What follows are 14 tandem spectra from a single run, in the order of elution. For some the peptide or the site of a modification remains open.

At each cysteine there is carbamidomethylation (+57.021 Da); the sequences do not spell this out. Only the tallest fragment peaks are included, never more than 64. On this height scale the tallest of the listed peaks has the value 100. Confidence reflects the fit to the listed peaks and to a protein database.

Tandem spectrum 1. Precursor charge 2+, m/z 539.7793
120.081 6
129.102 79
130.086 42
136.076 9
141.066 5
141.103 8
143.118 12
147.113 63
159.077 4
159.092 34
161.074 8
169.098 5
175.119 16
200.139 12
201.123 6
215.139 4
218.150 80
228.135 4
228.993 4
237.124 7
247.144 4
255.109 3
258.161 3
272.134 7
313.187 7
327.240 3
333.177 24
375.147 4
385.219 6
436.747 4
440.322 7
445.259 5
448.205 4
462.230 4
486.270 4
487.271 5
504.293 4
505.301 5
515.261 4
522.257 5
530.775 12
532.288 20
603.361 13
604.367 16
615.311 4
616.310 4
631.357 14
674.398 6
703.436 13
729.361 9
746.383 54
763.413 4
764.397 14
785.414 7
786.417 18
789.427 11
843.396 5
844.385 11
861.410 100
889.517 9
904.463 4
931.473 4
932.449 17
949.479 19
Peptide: RDLFVDN[Deamidated]AK, firm
Fragment ions:
120.081 imm F
129.102 y1-18
130.086 y1-17
147.113 y1
200.139 y2-18
201.123 y2-17
218.150 y2
247.144 internal FV
255.109 b2-17
272.134 b2
333.177 y3
385.219 b3
448.205 y4
504.293 a4
515.261 b4-17
530.775 prec-18(2+)
532.288 b4
603.361 a5
631.357 b5
729.361 b6-17
746.383 b6
843.396 b7-18
844.385 b7-17
861.410 b7
932.449 b8

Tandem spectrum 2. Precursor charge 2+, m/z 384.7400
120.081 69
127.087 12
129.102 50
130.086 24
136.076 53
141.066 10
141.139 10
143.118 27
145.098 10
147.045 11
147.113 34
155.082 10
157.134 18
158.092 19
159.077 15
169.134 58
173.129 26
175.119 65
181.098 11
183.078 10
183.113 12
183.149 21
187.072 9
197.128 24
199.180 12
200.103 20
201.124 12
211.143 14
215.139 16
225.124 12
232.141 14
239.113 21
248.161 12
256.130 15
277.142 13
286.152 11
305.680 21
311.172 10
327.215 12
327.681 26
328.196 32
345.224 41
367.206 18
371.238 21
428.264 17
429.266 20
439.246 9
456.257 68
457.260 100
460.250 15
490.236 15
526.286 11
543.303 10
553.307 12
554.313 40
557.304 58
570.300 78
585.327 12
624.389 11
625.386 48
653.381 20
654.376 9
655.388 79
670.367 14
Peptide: unassigned

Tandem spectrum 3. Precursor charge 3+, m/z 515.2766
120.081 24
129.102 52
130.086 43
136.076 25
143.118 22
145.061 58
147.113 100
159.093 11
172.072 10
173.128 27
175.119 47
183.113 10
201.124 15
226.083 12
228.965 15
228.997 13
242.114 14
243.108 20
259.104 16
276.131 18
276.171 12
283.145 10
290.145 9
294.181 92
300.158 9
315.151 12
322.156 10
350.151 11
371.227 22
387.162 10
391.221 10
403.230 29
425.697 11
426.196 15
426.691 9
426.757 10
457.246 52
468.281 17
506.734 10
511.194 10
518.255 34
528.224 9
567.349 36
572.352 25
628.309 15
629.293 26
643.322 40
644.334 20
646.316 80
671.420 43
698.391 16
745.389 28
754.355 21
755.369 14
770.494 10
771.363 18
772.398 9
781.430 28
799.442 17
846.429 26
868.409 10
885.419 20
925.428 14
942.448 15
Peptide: VK[Methyl]EPVMTVQDLDR, fair; alternatively VKE[Methyl]PVMTVQDLDR, speculative
Too few site-determining ions to place the modification firmly.
Fragment ions under the best match:
175.119 y1
290.145 y2
315.151 y5-17(2+)
371.227 b3
391.221 b7-18(2+)
403.230 y3
468.281 b4
518.255 y4
567.349 b5
628.309 y5-18
629.293 y5-17
646.316 y5
698.391 b6
745.389 y6
781.430 b7-18
799.442 b7
846.429 y7

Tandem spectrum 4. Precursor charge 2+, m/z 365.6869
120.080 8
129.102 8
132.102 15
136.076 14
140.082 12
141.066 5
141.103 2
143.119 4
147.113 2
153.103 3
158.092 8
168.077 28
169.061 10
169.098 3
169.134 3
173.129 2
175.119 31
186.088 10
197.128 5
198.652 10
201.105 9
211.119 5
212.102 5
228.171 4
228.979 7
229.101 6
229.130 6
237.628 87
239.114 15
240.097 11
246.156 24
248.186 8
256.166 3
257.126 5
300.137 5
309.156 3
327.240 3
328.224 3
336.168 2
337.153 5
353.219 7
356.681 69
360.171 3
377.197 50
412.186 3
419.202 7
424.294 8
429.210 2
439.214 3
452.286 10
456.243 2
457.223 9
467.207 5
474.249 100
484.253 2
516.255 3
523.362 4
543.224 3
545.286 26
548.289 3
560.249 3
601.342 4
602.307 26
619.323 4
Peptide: QGAPMAR, firm
Fragment ions:
141.103 internal AP-28
158.092 a2
168.077 b2-18
169.061 b2-17
169.098 internal AP
175.119 y1
186.088 b2
201.105 internal PM-28
229.101 internal PM
229.130 a3
237.628 y4(2+)
239.114 b3-18
240.097 b3-17
246.156 y2
257.126 b3
300.137 internal APM
336.168 b4-18
337.153 b4-17
356.681 prec-18(2+)
360.171 y3-17
377.197 y3
457.223 y4-17
467.207 b5-18
474.249 y4
545.286 y5
602.307 y6

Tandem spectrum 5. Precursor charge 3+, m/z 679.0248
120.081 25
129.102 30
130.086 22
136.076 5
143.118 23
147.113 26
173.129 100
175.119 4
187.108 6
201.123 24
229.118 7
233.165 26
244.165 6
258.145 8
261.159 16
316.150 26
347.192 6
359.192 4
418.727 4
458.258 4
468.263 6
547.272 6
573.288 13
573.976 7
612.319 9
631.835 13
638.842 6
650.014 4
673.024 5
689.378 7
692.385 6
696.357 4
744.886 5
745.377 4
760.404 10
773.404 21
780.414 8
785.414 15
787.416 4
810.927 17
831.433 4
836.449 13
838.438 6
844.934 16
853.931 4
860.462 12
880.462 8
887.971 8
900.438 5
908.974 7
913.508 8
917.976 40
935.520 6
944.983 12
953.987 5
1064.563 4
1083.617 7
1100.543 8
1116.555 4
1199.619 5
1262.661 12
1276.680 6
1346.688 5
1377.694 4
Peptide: unassigned

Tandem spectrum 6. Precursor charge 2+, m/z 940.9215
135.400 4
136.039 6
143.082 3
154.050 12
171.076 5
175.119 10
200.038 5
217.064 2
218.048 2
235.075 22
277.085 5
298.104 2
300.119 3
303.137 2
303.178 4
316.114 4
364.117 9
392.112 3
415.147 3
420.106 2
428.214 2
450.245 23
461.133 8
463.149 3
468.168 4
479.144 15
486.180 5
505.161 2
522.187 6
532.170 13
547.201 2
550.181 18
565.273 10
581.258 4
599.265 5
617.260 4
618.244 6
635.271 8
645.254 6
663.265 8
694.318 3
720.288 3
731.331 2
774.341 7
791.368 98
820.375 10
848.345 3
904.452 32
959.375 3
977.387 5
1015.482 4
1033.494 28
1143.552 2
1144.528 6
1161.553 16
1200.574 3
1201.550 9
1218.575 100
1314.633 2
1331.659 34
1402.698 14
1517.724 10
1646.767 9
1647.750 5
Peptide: no confident match

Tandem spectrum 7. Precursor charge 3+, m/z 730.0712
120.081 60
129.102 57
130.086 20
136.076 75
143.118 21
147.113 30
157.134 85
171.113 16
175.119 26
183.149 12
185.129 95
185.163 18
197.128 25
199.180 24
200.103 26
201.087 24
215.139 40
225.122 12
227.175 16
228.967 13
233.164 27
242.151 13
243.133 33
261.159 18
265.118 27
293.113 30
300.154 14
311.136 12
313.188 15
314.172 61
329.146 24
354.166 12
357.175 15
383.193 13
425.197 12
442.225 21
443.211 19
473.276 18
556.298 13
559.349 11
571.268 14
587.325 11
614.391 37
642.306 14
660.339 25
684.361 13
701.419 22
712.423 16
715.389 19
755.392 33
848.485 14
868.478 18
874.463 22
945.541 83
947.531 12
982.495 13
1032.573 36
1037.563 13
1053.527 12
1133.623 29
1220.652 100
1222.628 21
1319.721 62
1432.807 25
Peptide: IAELEAQIVSTSPFSPELKK picked at isotope +1, firm
Fragment ions:
120.081 imm F
129.102 y1-18
130.086 y1-17
147.113 y1
157.134 a2
185.129 b2
200.103 internal AQ
201.087 internal AE
215.139 internal EL-28
225.122 internal EL-18
242.151 internal QI
243.133 internal EL
311.136 internal EAQ-18
313.188 internal AQI
314.172 b3
329.146 internal EAQ
443.211 internal AELE
473.276 y8(2+)
556.298 b5
614.391 y5
701.419 y6
755.392 b7
848.485 y7
868.478 b8
945.541 y8
1032.573 y9
1037.563 y19(2+)
1133.623 y10
1220.652 y11
1319.721 y12
1432.807 y13

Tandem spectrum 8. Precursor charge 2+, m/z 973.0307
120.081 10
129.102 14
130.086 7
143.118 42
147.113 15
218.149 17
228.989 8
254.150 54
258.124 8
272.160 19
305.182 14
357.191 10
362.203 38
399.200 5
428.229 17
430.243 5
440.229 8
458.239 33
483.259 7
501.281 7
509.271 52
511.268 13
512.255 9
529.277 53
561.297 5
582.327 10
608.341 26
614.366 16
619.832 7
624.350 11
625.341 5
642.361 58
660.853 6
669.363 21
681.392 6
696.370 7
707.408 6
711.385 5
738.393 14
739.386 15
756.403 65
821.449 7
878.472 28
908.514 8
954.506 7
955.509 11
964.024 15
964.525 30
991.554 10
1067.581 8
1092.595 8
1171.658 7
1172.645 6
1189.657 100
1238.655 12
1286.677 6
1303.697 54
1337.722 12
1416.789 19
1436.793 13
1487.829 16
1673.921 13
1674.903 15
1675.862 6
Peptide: EK[Methyl]WAINPTLGNVVFGSAK, good; alternatively E[Methyl]KWAINPTLGNVVFGSAK, speculative
Too few site-determining ions to place the modification firmly.
Fragment ions under the best match:
120.081 imm F
129.102 y1-18
130.086 y1-17
147.113 y1
218.149 y2
254.150 b2-18
258.124 internal WA
272.160 b2
305.182 y3
362.203 y4
430.243 a3
440.229 b3-18
458.239 b3
483.259 internal PTLGN
501.281 a4
509.271 y5
511.268 b4-18
512.255 b4-17
529.277 b4
582.327 internal PTLGNV
608.341 y6
614.366 a5
619.832 b11(2+)
624.350 b5-18
625.341 b5-17
642.361 b5
660.853 b12-17(2+)
669.363 b12(2+)
707.408 y7
738.393 b6-18
756.403 b6
821.449 y8
878.472 y9
908.514 y17(2+)
954.506 b8
964.024 prec-18(2+)
964.525 prec-17(2+)
991.554 y10
1067.581 b9
1092.595 y11
1171.658 y12-18
1189.657 y12
1238.655 b11
1286.677 y13-17
1303.697 y13
1337.722 b12
1416.789 y14
1436.793 b13
1487.829 y15

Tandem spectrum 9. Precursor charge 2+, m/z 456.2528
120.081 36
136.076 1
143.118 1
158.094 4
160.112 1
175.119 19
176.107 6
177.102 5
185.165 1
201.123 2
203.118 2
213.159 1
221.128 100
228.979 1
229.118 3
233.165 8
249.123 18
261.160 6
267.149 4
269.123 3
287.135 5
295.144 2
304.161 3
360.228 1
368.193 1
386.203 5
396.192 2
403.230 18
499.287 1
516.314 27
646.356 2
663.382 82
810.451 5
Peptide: TFFIVER, firm
Fragment ions:
120.081 imm F
158.094 y1-17
175.119 y1
185.165 internal IV-28
201.123 internal VE-28
213.159 internal IV
221.128 a2
229.118 internal VE
233.165 internal FI-28
249.123 b2
261.160 internal FI
267.149 internal FF-28
287.135 y2-17
295.144 internal FF
304.161 y2
360.228 internal FIV
368.193 a3
386.203 y3-17
396.192 b3
403.230 y3
499.287 y4-17
516.314 y4
646.356 y5-17
663.382 y5
810.451 y6

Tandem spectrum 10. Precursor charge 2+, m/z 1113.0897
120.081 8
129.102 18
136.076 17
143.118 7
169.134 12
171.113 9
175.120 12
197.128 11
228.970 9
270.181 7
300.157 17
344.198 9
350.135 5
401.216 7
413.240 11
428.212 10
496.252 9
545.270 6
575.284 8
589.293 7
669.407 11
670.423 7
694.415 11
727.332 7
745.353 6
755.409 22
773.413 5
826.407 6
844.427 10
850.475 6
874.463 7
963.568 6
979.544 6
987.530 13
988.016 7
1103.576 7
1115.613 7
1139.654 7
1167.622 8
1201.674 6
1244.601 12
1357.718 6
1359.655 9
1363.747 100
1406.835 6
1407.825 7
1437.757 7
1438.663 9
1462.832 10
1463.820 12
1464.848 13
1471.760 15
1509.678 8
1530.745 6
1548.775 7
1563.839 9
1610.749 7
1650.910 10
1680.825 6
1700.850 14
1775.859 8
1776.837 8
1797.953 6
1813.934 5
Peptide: none found

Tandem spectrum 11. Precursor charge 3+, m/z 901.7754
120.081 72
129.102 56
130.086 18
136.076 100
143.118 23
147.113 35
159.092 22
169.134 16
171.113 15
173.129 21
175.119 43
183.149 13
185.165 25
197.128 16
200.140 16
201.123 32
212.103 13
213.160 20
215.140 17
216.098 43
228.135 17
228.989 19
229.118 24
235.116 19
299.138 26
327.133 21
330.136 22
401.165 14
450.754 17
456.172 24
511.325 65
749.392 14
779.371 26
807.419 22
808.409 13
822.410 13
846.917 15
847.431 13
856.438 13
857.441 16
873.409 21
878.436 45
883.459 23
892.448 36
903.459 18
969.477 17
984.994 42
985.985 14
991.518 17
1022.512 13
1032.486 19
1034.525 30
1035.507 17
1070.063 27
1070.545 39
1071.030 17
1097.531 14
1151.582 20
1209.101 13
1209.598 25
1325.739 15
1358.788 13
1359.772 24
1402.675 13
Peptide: DGLDYAVYLTTAQEFDGSLSGARPR picked at isotope +1, good
Fragment ions:
120.081 imm F
136.076 imm Y
175.119 y1
216.098 internal SGA
401.165 b4
450.754 y9(2+)
846.917 y16(2+)
903.459 y17(2+)
984.994 y18(2+)
1034.525 y19(2+)
1151.582 y21(2+)
1209.101 y22(2+)
1209.598 y22(2+)+i
1402.675 y13-17

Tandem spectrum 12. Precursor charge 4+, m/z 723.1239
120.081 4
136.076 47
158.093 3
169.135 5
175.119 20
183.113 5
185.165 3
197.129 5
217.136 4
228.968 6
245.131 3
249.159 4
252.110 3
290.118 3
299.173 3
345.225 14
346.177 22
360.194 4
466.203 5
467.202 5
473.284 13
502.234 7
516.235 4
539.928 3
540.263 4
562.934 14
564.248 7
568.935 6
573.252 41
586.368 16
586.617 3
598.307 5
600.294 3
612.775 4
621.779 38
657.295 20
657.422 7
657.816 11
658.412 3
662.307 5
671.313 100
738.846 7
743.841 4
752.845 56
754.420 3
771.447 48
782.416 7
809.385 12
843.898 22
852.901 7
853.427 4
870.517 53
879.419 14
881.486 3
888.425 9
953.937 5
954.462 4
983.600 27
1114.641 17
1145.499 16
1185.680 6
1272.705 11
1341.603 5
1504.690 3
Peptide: GGHGSAPHETIDPVFISAMIVNALQGIR picked at isotope +2, good
Fragment ions:
120.081 imm F
158.093 y1-17
175.119 y1
252.110 b3
290.118 internal SAM
299.173 internal NAL
345.225 y3
466.203 b10(2+)
467.202 b6
473.284 y4
564.248 b7
586.368 y5
754.420 y7-17
771.447 y7
870.517 y8
983.600 y9
1114.641 y10
1185.680 y11
1272.705 y12

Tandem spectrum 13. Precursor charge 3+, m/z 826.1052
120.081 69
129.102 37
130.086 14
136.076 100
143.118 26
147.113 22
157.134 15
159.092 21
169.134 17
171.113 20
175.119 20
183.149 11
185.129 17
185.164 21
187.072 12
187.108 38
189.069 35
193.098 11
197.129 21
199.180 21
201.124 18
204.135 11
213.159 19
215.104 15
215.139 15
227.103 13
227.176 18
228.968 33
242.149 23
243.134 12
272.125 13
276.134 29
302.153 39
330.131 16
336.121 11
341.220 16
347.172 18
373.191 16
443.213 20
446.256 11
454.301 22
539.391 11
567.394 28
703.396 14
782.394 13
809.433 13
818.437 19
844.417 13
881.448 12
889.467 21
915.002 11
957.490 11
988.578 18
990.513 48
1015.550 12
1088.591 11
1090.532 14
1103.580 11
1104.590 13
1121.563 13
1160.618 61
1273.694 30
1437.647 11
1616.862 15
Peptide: MGIAFQIVDDILGITADEKELGK, firm
Fragment ions:
120.081 imm F
129.102 y1-18
130.086 y1-17
147.113 y1
187.108 y2-17
189.069 b2
204.135 y2
242.149 internal GIA
302.153 b3
330.131 internal VDD
341.220 internal QIV
347.172 internal AFQ
373.191 b4
443.213 internal IVDD
446.256 y4
703.396 y6
818.437 y7
889.467 y8
915.002 y17(2+)
957.490 b9-18
990.513 y9
1090.532 b10
1103.580 y10
1104.590 y10+i
1160.618 y11
1273.694 y12
1616.862 y15

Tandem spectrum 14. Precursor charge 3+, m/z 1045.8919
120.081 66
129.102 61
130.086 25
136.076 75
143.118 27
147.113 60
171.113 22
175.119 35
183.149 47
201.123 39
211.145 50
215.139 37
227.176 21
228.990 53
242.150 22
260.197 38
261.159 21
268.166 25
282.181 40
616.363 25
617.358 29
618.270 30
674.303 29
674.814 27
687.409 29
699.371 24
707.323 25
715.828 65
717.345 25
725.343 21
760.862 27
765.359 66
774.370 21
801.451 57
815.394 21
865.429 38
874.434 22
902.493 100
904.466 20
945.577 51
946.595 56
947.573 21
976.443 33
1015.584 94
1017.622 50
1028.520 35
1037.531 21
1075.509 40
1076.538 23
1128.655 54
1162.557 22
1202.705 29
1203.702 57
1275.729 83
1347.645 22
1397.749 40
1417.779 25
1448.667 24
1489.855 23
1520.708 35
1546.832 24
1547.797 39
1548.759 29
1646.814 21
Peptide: KNNFLDENVSDATVVTLFLLTNANELLK, firm
Fragment ions:
120.081 imm F
129.102 y1-18
130.086 y1-17
147.113 y1
260.197 y2
616.363 y5
674.303 b12(2+)
687.409 y6
715.828 b13-18(2+)
765.359 b14-18(2+)
774.370 b14(2+)
801.451 y7
815.394 b15-17(2+)
865.429 b16-18(2+)
874.434 b16(2+)
902.493 y8
1015.584 y9
1128.655 y10
1275.729 y11
1448.667 b13
1489.855 y13
1646.814 b15

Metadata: For digestion, trypsin was used. Mass spectrometer: Orbitrap Exploris 480. Fragmentation method: HCD.